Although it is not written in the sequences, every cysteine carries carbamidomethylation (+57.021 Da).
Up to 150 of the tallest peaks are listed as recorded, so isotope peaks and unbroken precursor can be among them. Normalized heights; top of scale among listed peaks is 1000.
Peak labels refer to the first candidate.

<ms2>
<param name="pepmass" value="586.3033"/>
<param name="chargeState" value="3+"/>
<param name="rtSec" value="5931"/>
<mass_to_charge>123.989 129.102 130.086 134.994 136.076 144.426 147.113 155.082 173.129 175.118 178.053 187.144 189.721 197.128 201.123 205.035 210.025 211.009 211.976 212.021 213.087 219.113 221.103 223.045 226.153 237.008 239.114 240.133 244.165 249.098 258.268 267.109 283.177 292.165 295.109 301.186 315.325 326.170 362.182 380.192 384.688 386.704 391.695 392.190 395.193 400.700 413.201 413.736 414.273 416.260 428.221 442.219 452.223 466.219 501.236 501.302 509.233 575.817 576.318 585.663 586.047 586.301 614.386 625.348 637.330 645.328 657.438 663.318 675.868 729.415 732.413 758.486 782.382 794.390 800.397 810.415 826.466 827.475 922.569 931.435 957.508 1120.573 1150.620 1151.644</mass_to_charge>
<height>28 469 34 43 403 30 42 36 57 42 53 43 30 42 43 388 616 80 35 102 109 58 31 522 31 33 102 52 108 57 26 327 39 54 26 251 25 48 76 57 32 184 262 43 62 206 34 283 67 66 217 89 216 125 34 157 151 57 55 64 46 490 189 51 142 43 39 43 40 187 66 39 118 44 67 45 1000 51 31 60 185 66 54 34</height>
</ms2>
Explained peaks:
mz,ion
129.102,y1-18
130.086,y1-17
136.076,imm. Y
147.113,y1
155.082,GP internal
173.129,IS-28 internal
201.123,IS internal
213.087,PD internal
226.153,y2-18
239.114,a2
244.165,y2
249.098,b2-18
267.109,b2
283.177,y3-18
292.165,KY internal
295.109,YM internal
301.186,y3
326.170,PDI internal
362.182,b3-18
380.192,b3
391.695,b6-18^2
392.190,b6-17^2
400.700,b6^2
413.201,PDIS internal
413.736,y8^2
414.273,y4
466.219,b7^2
501.302,y5
509.233,b4
586.301,prec^3
614.386,y6
637.330,b5
663.318,b11-18^2
729.415,y7
782.382,b6-18
800.397,b6
810.415,y14^2
826.466,y8
827.475,y8+i
931.435,b7
957.508,y9
1120.573,y10
Proposed sequence: HELEKYMPDISIGPK
Probability correct: 99%
Lower-ranked matches: n/a
PTMs: none; Calculated monoisotopic mass: 1755.8866 Da; Error: +0.9 ppm; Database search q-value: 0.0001

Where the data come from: The study's record names Leishmania tarentolae and Trypanosoma cruzi cruzi. Digest: trypsin. Mass spectrometer: Q Exactive.